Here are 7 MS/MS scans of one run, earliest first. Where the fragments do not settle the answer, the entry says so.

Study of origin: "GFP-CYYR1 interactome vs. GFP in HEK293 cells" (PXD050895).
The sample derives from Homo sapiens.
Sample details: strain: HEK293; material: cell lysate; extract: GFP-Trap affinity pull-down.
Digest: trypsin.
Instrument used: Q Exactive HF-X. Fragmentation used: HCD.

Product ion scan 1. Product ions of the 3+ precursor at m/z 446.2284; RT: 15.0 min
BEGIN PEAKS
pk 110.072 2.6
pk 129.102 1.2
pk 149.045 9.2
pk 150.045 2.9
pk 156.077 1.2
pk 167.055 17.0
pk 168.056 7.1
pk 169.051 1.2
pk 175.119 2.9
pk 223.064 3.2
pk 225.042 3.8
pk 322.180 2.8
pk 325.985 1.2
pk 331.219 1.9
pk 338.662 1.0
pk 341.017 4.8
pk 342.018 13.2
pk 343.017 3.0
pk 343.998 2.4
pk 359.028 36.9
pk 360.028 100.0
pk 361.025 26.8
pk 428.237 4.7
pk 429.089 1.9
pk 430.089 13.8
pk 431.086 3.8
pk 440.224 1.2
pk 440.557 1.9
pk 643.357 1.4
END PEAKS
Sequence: QAGGHKDPEKNR (possible, 60%)
Peaks accounted for: 110.072 (H immonium), 175.119 (y1+), 322.180 (y5++), 338.662 (b7-H2O++), 440.224 (precursor-H2O+++), 440.557 (precursor-NH3+++), 643.357 (y5+)

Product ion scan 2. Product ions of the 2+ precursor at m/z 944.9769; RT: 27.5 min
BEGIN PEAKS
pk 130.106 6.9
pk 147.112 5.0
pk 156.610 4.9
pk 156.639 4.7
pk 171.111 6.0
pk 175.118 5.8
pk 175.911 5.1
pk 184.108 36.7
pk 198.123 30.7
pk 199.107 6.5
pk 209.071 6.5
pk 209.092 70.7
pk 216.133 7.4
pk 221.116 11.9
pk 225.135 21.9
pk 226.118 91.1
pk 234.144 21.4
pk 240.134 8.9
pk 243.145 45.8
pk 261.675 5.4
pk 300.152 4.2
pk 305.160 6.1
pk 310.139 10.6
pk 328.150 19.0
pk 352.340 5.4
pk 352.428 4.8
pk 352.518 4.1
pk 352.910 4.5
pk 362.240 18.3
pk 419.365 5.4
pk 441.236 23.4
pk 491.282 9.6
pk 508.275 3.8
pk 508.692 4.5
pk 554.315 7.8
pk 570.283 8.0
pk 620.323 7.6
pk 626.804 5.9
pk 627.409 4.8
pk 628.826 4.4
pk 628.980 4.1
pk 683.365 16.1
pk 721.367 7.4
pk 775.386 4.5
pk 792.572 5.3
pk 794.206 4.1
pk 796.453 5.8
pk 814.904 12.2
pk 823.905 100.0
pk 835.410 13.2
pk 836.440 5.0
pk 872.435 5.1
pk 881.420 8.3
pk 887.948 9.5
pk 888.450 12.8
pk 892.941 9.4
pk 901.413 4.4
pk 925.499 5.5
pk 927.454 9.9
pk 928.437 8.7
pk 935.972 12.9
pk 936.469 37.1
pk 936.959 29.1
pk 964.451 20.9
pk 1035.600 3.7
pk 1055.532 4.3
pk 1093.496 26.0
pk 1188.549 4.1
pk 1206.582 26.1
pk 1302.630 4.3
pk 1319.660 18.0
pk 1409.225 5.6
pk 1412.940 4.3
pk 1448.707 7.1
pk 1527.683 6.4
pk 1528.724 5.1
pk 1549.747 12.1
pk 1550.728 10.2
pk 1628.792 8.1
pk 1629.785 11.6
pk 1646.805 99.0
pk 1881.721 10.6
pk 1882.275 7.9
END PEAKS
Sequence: NKPTELLEENTEEKSK (confident, 99%)
PTMs: none
Peaks accounted for: 147.112 (y1+), 171.111 (int. PT-CO), 199.107 (int. PT), 216.133 (y2-H2O+), 225.135 (b2-H2O+), 226.118 (b2-NH3+), 234.144 (y2+), 243.145 (b2+), 310.139 (int. PTE-H2O), 328.150 (int. PTE), 362.240 (y3+), 441.236 (int. PTEL), 491.282 (y4+), 554.315 (int. PTELL), 570.283 (b5+), 620.323 (y5+), 626.804 (b11-NH3++), 683.365 (b6+), 721.367 (y6+), 775.386 (y13++), 796.453 (b7+), 814.904 (y14-H2O++), 823.905 (y14++), 835.410 (y7+), 887.948 (y15++), 888.450 (y15++ M+1), 925.499 (b8+), 935.972 (precursor-H2O++), 936.469 (precursor-NH3++), 964.451 (y8+), 1093.496 (y9+), 1206.582 (y10+), 1302.630 (y11-NH3+), 1319.660 (y11+), 1448.707 (y12+), 1549.747 (y13+), 1628.792 (y14-H2O+), 1629.785 (y14-NH3+), 1646.805 (y14+)

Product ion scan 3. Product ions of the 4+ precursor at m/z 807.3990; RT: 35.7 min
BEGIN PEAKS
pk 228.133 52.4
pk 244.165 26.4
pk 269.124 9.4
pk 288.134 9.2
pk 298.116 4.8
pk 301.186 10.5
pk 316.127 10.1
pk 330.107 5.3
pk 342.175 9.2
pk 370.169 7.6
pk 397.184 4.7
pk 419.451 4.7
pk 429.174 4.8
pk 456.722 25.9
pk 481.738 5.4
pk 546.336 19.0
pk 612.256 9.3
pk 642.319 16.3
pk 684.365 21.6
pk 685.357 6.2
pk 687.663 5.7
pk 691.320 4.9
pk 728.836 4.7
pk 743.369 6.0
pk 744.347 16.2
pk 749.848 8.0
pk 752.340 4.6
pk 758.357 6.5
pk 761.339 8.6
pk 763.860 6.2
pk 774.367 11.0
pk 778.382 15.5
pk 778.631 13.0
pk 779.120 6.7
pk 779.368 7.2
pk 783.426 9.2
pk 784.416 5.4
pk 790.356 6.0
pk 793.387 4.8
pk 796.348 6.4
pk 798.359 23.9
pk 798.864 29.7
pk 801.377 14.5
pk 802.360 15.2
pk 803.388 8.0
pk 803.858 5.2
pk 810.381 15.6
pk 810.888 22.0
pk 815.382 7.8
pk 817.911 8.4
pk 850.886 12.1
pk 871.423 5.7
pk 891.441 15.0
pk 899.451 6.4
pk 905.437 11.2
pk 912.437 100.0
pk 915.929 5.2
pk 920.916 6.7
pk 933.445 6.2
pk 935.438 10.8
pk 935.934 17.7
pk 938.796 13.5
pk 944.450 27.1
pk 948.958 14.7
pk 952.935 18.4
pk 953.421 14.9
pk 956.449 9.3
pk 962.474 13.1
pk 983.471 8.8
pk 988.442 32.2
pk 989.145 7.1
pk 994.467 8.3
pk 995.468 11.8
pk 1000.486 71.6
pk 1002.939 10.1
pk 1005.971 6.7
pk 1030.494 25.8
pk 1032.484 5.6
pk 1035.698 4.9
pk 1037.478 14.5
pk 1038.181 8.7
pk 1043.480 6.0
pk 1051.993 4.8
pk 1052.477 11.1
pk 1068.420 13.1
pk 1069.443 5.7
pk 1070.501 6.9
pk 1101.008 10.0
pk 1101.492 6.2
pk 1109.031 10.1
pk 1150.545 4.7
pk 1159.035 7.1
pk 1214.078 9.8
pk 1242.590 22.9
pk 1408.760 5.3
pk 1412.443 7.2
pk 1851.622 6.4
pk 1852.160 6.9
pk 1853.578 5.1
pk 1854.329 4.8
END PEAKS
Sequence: VQNATTKGPNGVYDFSQAHNAKDVPNTQPK (probable, 90%)
PTMs: none
Peaks accounted for: 228.133 (b2+), 244.165 (y2+), 269.124 (int. GPN), 342.175 (b3+), 684.365 (y6+), 783.426 (y7+), 815.382 (b23+++), 817.911 (y15++), 871.423 (y24+++), 891.441 (y16++), 938.796 (y26+++), 948.958 (y17++), 962.474 (y27+++), 1000.486 (y28+++), 1030.494 (y18++), 1101.008 (b21++), 1214.078 (y22++), 1242.590 (y23++)

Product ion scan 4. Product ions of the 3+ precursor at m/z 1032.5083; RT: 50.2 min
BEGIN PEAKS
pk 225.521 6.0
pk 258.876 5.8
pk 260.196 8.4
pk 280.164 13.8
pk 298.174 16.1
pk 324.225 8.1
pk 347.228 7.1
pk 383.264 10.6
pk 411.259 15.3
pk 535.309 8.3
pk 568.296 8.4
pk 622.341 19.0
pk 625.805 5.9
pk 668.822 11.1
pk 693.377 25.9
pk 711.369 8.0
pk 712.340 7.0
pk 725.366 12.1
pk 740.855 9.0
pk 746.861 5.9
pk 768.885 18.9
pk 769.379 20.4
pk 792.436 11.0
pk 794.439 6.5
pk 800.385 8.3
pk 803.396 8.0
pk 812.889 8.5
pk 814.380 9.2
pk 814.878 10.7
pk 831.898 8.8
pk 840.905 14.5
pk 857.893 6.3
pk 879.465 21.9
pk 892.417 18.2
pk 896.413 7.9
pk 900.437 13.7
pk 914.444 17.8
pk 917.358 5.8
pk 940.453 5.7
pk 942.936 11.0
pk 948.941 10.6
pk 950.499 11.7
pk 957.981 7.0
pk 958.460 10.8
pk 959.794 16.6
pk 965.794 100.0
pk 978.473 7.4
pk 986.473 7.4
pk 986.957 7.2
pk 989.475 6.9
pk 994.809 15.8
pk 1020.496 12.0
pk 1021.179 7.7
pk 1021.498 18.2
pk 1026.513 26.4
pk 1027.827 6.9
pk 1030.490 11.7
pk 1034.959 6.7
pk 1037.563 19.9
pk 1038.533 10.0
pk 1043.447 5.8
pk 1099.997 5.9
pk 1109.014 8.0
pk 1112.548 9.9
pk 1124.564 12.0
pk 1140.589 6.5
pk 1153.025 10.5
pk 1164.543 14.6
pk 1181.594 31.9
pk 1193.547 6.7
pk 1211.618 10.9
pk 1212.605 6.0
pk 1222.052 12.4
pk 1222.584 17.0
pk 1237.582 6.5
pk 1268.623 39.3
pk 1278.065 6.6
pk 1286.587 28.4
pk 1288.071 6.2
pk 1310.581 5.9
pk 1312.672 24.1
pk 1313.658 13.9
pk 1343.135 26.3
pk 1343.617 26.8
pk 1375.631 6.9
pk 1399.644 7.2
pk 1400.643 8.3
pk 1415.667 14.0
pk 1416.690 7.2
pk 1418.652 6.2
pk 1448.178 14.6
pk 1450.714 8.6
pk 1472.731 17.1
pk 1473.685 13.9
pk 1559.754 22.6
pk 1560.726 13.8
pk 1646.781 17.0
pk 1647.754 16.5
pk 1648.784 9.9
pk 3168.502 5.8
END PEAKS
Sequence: LSPIIEDSREATHSSGFSGSSASVASTSSIK (confident, 99%)
PTMs: none
Peaks accounted for: 260.196 (y2+), 280.164 (b3-H2O+), 298.174 (b3+), 324.225 (int. PII), 347.228 (y3+), 383.264 (a4+), 411.259 (b4+), 535.309 (y5+), 568.296 (int. PIIED), 622.341 (y6+), 625.805 (y14-H2O++), 693.377 (y7+), 725.366 (b13++), 768.885 (b14++), 792.436 (y8+), 803.396 (b15-H2O++), 814.878 (y18-H2O++), 831.898 (b16-H2O++), 840.905 (b16++), 879.465 (y9+), 892.417 (y19++), 914.444 (b17++), 942.936 (y20++), 948.941 (b18-H2O++), 950.499 (y10+), 957.981 (b18++), 965.794 (y29+++), 978.473 (y21++), 986.473 (b19++), 994.809 (y30+++), 1020.496 (y11-NH3+), 1026.513 (precursor-H2O+++), 1037.563 (y11+), 1099.997 (b22-H2O++), 1109.014 (b22++), 1112.548 (y23-NH3++), 1124.564 (y12+), 1140.589 (b10+), 1164.543 (y24++), 1181.594 (y13+), 1193.547 (b24-NH3++), 1211.618 (b11+), 1222.052 (y25++), 1237.582 (b25++), 1268.623 (y14+), 1278.065 (y26-NH3++), 1286.587 (y26++), 1312.672 (b12+), 1343.135 (y27++), 1399.644 (y28++), 1415.667 (y15+), 1418.652 (b29++), 1448.178 (y29++), 1472.731 (y16+), 1559.754 (y17+), 1646.781 (y18+)

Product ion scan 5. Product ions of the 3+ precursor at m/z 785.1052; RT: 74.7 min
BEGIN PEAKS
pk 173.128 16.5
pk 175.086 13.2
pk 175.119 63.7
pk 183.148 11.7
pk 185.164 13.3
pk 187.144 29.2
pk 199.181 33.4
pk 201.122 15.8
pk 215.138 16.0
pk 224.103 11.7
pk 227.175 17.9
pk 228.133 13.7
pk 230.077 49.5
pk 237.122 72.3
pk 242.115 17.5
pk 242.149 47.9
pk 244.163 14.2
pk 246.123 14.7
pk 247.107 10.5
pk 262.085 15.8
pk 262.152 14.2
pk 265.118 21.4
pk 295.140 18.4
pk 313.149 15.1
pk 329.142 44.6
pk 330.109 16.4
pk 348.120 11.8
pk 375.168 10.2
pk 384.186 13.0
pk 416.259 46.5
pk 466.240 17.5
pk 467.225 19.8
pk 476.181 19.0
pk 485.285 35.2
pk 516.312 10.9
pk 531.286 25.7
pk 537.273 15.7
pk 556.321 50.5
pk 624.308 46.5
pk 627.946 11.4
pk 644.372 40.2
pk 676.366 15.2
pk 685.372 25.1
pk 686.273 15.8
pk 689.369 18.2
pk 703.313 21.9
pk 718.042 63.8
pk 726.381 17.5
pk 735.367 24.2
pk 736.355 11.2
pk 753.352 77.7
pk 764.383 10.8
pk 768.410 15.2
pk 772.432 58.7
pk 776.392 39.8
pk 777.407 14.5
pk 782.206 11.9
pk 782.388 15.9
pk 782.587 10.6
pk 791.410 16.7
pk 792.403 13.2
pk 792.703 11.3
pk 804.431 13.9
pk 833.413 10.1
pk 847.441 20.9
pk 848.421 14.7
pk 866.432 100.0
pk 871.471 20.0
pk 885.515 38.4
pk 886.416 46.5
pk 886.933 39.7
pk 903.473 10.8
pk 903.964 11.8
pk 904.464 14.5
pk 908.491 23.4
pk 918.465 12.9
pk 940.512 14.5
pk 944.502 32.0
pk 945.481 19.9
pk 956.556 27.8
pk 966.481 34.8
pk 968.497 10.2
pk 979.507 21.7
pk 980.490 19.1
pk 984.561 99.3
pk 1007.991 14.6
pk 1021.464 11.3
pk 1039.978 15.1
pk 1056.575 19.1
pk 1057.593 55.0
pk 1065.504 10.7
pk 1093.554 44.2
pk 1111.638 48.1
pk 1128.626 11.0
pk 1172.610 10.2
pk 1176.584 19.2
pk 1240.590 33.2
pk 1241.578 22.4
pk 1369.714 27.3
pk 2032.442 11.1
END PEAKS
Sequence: LQFGRAPTLPGSAATLQLDGLAR (confident, 98%)
PTMs: none
Peaks accounted for: 175.119 (y1+), 224.103 (int. PGS-H2O), 242.115 (int. PGS), 242.149 (b2+), 313.149 (int. PGSA), 384.186 (int. PGSAA), 416.259 (y4+), 531.286 (y5+), 644.372 (y6+), 676.366 (y14-H2O++), 685.372 (y14++), 726.381 (b15-NH3++), 772.432 (y7+), 871.471 (b8+), 885.515 (y8+), 984.561 (b9+), 1056.575 (y21++), 1057.593 (y10+), 1128.626 (y11+)

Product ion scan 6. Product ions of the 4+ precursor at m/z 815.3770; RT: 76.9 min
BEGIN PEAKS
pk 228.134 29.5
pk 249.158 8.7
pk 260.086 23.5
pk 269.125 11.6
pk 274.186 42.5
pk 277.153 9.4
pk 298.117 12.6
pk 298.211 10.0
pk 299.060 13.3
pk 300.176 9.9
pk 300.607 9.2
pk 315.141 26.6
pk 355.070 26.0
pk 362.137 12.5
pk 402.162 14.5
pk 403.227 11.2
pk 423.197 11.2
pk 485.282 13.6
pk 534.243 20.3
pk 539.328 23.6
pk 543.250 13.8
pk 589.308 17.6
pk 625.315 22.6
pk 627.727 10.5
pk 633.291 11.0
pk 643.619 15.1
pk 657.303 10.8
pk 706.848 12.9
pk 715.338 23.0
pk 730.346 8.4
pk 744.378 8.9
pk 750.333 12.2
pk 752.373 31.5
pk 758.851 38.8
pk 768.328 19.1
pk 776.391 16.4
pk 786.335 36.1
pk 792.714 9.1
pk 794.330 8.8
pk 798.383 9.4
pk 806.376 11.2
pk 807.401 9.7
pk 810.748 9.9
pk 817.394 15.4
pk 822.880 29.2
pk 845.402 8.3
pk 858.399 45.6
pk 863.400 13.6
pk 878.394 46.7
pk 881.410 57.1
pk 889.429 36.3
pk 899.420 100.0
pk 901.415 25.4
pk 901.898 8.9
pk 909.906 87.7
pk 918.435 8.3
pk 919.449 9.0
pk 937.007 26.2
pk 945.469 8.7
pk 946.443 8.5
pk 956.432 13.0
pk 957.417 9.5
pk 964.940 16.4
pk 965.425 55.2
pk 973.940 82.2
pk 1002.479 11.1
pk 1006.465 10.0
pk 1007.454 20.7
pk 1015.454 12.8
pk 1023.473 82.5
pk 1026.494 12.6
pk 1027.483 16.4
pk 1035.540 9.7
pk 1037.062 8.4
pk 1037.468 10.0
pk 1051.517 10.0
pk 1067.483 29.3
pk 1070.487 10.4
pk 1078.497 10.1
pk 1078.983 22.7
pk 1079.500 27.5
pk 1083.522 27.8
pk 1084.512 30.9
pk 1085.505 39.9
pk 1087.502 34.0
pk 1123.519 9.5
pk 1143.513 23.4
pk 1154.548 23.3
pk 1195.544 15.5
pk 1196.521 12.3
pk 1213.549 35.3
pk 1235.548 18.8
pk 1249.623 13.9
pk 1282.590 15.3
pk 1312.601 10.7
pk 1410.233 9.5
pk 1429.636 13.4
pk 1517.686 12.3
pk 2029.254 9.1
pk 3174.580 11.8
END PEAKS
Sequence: GPGGPGSFELWQVQCAQSFQAGHHYWEVR (confident, 99%)
PTMs: none
Peaks accounted for: 228.134 (int. QV), 269.125 (b4+), 274.186 (y2+), 315.141 (int. WQ), 403.227 (y3+), 423.197 (b6+), 589.308 (y4+), 633.291 (y10-NH3++), 657.303 (b8+), 715.338 (y11++), 750.333 (y12-NH3++), 752.373 (y5+), 758.851 (y12++), 768.328 (b9-H2O+), 786.335 (b9+), 822.880 (y13++), 858.399 (y14++), 881.410 (b10-H2O+), 889.429 (y6+), 899.420 (b10+), 909.906 (y15++), 964.940 (y16-H2O++), 965.425 (y16-NH3++), 973.940 (y16++), 1023.473 (y17++), 1026.494 (y7+), 1067.483 (b11-H2O+), 1078.497 (y18-H2O++), 1078.983 (y18-NH3++), 1083.522 (y8+), 1085.505 (b11+), 1087.502 (y18++), 1154.548 (y9+), 1195.544 (b12-H2O+), 1196.521 (b12-NH3+), 1213.549 (b12+), 1282.590 (y10+)

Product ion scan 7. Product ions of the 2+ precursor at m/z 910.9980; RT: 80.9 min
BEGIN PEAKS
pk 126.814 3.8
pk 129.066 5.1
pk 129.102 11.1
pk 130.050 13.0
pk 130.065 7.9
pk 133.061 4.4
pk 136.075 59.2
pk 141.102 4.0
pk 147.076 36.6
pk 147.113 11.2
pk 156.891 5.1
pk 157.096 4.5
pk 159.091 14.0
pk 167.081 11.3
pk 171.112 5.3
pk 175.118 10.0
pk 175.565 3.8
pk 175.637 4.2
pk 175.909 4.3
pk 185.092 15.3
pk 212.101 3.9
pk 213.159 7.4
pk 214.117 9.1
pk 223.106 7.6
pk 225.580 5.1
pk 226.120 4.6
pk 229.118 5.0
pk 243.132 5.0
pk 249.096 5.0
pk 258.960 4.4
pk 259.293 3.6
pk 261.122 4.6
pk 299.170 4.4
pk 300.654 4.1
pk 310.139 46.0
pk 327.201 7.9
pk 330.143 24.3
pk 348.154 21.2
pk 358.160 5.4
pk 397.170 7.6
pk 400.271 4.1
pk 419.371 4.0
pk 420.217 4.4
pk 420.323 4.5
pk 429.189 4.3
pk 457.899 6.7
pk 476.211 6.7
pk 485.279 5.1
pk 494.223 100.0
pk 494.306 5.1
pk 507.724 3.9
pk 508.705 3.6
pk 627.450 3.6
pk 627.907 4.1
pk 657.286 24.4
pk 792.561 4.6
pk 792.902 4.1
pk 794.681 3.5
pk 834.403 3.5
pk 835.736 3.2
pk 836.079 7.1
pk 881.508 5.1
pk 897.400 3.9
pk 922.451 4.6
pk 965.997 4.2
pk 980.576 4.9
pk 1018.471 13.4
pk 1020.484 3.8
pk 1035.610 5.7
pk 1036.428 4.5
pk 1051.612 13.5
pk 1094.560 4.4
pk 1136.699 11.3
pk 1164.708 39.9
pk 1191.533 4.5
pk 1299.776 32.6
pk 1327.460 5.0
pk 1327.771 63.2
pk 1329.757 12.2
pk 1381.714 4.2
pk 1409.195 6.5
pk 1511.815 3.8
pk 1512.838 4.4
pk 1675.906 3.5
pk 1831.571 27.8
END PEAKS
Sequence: VNLLAVRDVALYPSYQ (confident, 99%)
PTMs: none
Peaks accounted for: 129.066 (y1-H2O+), 130.050 (y1-NH3+), 136.075 (Y immonium), 147.076 (y1+), 157.096 (int. PS-CO), 167.081 (int. PS-H2O), 171.112 (int. AV), 185.092 (int. PS), 214.117 (b2+), 261.122 (int. YP), 310.139 (y2+), 327.201 (b3+), 330.143 (int. YPS-H2O), 348.154 (int. YPS), 397.170 (y3+), 476.211 (y4-H2O+), 494.223 (y4+), 657.286 (y5+), 881.508 (b8+), 980.576 (b9+), 1051.612 (b10+), 1164.708 (b11+), 1299.776 (a12+), 1327.771 (b12+), 1381.714 (y12+)